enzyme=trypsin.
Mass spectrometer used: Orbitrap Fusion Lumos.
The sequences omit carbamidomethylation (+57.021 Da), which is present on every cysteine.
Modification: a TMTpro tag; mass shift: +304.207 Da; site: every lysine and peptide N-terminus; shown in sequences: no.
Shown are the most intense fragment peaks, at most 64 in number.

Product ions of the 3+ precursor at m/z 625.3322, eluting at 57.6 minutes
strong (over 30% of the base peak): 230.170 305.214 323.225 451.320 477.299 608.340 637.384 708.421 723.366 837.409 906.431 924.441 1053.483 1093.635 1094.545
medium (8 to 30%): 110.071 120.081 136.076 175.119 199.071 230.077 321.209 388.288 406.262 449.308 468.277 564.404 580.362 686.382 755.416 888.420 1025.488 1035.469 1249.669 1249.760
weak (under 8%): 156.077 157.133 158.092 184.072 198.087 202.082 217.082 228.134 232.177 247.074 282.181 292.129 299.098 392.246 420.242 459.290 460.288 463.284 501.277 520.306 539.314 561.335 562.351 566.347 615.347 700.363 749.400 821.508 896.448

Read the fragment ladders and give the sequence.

Taking the precursor at m/z 625.3322 with its charge of 3+, we get a neutral mass of 1872.975 Da.

The y-ion series, read from the C-terminus, with a start of 19.018 (water plus a proton):
y1 451.320: +432.302 = K(+304.21)
y2 580.362: +129.042 = E
y3 637.384: +57.022 = G
y4 708.421: +71.037 = A
y5 821.508: +113.087 = L/I
What remains between the final y ion and the whole peptide (MH+)? 1052.47 = a gap (residues unknown)

b ions, from the N-terminus, starting at a proton (1.007):
b1 406.262: +405.255 = T with the terminal +304.21
b2 477.299: +71.037 = A
b3 608.340: +131.041 = M
b4 723.366: +115.026 = D
b5 837.409: +114.043 = N
b6 924.441: +87.032 = S
b7 1053.483: +129.042 = E

The sequence assigned to this spectrum is TAMDNSEIAGEK, and its computed mass is 1872.975 Da. These steps cannot tell L from I.

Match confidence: almost certain, 99%
Peak identities:
451.320: y1
580.362: y2
637.384: y3
708.421: y4
821.508: y5
406.262: b1
477.299: b2
608.340: b3
723.366: b4
837.409: b5
924.441: b6
1053.483: b7
562.351: y2-H2O
459.290: b2-H2O
906.431: b6-H2O
1035.469: b7-H2O
449.308: a2
896.448: a6
1025.488: a7
184.072: int. NS-H2O
199.071: int. SE-H2O
202.082: int. NS
217.082: int. SE
230.077: int. DN
247.074: int. MD
305.214: tag ion